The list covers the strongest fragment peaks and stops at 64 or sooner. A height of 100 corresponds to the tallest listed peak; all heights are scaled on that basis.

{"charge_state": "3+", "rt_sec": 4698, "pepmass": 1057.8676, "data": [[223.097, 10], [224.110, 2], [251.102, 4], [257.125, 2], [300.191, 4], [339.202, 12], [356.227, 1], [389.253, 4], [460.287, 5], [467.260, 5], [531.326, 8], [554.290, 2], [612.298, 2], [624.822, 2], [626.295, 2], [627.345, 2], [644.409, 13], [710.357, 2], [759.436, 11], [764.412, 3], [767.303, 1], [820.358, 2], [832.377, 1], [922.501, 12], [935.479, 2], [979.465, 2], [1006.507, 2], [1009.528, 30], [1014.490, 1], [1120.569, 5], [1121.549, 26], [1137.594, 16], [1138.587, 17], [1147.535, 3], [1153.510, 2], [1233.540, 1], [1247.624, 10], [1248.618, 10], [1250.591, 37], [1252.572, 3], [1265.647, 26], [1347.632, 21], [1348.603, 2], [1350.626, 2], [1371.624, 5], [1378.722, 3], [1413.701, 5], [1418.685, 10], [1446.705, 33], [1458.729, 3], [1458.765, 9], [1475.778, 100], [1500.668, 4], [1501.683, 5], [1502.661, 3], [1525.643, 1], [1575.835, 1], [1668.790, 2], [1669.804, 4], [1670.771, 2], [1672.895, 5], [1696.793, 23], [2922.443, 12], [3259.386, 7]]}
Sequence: SYPPTAFLHGNADEPVPIQQSYDLAATLR
Estimated confidence: very strong, 99%
Formula: C143H215N37O45 | Calculated monoisotopic mass: 3170.5673 Da | Share of listed intensity explained: 63% | Cleavages seen: 15 of 28 | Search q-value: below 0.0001 | Neutral mass: 3170.581 Da | Stretches of unproven order: S1-Y2, P3-H9, G10-D13, P15-V16, T27-R29
Assigned peaks: y3 = 389.25 | y4 = 460.29 | y5 = 531.33 | y6 = 644.41 | y7 = 759.44 | y8 = 922.50 | y9 = 1009.53 | y10 = 1137.59 | y11 = 1265.65 | y12 = 1378.72 | y13 = 1475.78 | b2 = 251.10 | b9 = 1014.49 | b13 = 1371.62 | b14 = 1500.67 | b16 = 1696.79 | y10-NH3 = 1120.57 | y11-H2O = 1247.62 | y11-NH3 = 1248.62 | y11-NH3(2+) = 624.82 | y13-NH3 = 1458.77 | b25-H2O(2+) = 1347.63 | a16 = 1668.79 | internal-QQ = 257.13 | internal-PIQ = 339.20 | internal-PIQQ = 467.26 | internal-PIQQS = 554.29 | internal-PPTAFL = 627.35 | b14 13C = 1501.68 | a16 13C = 1669.80

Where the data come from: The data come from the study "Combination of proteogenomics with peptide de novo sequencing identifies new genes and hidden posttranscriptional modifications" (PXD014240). Biological source: Sordaria macrospora. Enzyme used for proteolysis: trypsin.